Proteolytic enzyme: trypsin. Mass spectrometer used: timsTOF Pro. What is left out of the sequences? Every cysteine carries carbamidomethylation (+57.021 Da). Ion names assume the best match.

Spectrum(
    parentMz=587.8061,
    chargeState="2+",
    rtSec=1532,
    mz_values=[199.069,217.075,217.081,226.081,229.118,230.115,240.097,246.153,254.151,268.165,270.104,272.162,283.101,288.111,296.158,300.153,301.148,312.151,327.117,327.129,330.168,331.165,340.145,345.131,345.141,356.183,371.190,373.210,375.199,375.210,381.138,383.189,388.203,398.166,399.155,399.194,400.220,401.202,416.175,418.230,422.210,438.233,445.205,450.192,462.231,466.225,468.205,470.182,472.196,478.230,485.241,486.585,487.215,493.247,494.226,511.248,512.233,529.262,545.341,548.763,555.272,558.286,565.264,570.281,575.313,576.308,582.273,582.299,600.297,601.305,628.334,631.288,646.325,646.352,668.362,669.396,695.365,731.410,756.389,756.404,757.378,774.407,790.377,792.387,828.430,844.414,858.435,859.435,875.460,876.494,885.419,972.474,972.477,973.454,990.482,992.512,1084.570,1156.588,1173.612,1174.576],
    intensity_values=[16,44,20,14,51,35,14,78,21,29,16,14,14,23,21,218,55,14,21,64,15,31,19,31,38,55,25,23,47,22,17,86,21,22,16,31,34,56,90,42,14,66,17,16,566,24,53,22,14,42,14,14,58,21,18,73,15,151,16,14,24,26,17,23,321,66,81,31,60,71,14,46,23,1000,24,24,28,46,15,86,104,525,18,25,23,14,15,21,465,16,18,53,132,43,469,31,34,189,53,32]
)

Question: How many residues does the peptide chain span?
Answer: 11 residues.

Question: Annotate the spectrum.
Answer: 199.069 internal DT-H2O, 217.081 internal DT, 229.118 internal LD, 230.115 internal TQ, 246.153 y2, 272.162 a3, 300.153 b3, 301.148 internal TQA, 327.129 internal DTQ-H2O, 345.141 internal DTQ, 373.210 a4, 375.199 y3, 383.189 b4-H2O, 400.220 internal QAIS, 401.202 b4, 416.175 internal DTQA, 438.233 y8++, 445.205 y4-NH3, 462.231 y4, 511.248 b5-H2O, 512.233 b5-NH3, 529.262 b5, 558.286 y5-NH3, 575.313 y5, 600.297 b6, 628.334 y6-H2O, 646.352 y6, 695.365 b7-H2O, 756.404 y7-H2O, 757.378 y7-NH3, 774.407 y7, 858.435 y8-NH3, 875.460 y8, 972.474 y9-H2O, 973.454 y9-NH3, 990.482 y9

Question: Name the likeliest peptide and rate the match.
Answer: ALDTQAISEAR
P(correct): 0.99

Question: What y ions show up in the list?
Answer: y2, y3, y4, y5, y6, y7, y8 and y9.

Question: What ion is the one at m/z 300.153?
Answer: m/z 300.153 is due to b3, that is, the first 3 residues (ALD), charge 1+.

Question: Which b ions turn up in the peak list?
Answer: b3, b4, b5 and b6.

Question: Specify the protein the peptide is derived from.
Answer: Glycosyltransferase (CCNA_01065, A0A0H3C5G2), residues 120 to 130.